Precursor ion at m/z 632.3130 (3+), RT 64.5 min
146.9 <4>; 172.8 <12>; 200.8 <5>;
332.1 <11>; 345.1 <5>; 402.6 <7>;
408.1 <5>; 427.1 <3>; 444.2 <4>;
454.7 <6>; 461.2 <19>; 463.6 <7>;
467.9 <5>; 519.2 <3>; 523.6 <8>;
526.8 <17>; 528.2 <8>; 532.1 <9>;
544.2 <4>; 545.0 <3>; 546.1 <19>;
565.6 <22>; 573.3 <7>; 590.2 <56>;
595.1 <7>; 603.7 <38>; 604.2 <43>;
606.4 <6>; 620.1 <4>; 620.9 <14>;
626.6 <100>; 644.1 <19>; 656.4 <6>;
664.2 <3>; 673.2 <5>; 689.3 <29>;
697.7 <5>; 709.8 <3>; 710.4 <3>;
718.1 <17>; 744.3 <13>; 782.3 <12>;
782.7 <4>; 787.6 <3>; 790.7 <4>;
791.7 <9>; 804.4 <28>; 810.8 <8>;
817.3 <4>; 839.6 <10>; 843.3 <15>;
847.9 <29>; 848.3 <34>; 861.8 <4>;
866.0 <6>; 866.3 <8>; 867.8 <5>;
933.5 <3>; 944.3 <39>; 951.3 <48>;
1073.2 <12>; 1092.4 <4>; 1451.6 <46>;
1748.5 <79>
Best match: SLNEGDKVTFDVEEGQK (99%)
Modified residues: none
Chemical formula: C80H127N21O32
Monoisotopic mass: 1893.8956 Da
Mass error: +11.4 ppm
Cleavages seen: 13 of 16
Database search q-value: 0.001
Source protein: CspA3: major cold shock protein (cspA3, K0NGN5)
Location: 40-56
Organism: Desulfobacula toluolica
Precursor neutral mass: 1893.917 Da
Explained peaks: y3 332.1, y6++ 345.1, y7++ 402.6, y4 461.2, b9-H2O++ 463.6, y9++ 526.8, b10++ 546.1, y15+++ 565.6, y5-NH3 573.3, y5 590.2, b11++ 604.2, precursor-H2O+++ 626.6, b12-H2O++ 644.1, y6 689.3, y12++ 697.7, b13++ 718.1, b7 744.3, y14++ 790.7, y7 804.4, b15++ 810.8, b8 843.3, y15++ 848.3, b16-H2O++ 866.0, b9 944.3, y8 951.3, y13 1451.6

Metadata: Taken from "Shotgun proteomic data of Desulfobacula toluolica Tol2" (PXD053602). The origin of the sample is Desulfobacula toluolica Tol2. The sample: strain: Tol2; material: cells. Enzyme: trypsin. Instrument | Bruker Daltonics amaZon series. Fragment tolerance: 0.5 m/z.